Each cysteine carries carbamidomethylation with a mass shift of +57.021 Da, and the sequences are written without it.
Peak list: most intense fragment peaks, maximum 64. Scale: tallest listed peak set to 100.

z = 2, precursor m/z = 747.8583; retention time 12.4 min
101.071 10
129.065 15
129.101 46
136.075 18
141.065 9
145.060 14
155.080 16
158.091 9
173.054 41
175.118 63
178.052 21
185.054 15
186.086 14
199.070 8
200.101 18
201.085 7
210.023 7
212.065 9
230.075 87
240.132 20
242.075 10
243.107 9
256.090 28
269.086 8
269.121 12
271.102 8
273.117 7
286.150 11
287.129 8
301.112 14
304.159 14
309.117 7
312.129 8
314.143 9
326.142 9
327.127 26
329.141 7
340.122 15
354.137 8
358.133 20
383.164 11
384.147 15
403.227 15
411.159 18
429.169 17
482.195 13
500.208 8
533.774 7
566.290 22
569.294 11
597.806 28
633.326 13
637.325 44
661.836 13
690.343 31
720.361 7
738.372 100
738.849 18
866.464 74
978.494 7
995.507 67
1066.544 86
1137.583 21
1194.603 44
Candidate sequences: {"DGGAGAAEKTAYVER": 0.99}
PTMs: none
Mass error: -6.0 ppm
Explained intensity: 78%
Bond coverage: 14 of 14
From protein: Small ribosomal subunit protein uS5 (rpsE, P46790)
Protein positions: 23-37
Protein's organism: Streptomyces coelicolor
Precursor neutral mass: 1493.702 Da
Annotation:
* 175.118 = y1
* 304.159 = y2
* 403.227 = y3
* 566.290 = y4
* 637.325 = y5
* 738.372 = y6
* 866.464 = y7
* 995.507 = y8
* 1066.544 = y9
* 533.774 = y9^2
* 1137.583 = y10
* 569.294 = y10^2
* 1194.603 = y11
* 597.806 = y11^2
* 633.326 = y12^2
* 661.836 = y13^2
* 690.343 = y14^2
* 173.054 = b2
* 230.075 = b3
* 301.112 = b4
* 358.133 = b5
* 429.169 = b6
* 500.208 = b7
* 158.091 = y1-NH3
* 286.150 = y2-H2O
* 287.129 = y2-NH3
* 720.361 = y6-H2O
* 212.065 = b3-H2O
* 340.122 = b5-H2O
* 411.159 = b6-H2O
* 482.195 = b7-H2O
* 145.060 = a2
* 273.117 = a4
* 738.849 = p-H2O^2
* 101.071 = int GA-CO
* 129.065 = int GA
* 186.086 = int GGA
* 200.101 = int AGA
* 201.085 = int AE
* 243.107 = int GGAG
* 329.141 = int GAAE
* 136.075 = imm(Y)

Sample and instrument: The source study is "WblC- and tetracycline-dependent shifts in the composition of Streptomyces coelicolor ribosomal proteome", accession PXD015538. The sample under study is from Streptomyces coelicolor A3(2). The sample: strain: A3(2); material: 70S ribosome fraction; genotype: wblC deletion mutant; treatment: tetracycline; dose: 0.25 µg/ml; time: 2 h. Digestion was done with trypsin. Instrument: Q Exactive; fragmentation: HCD.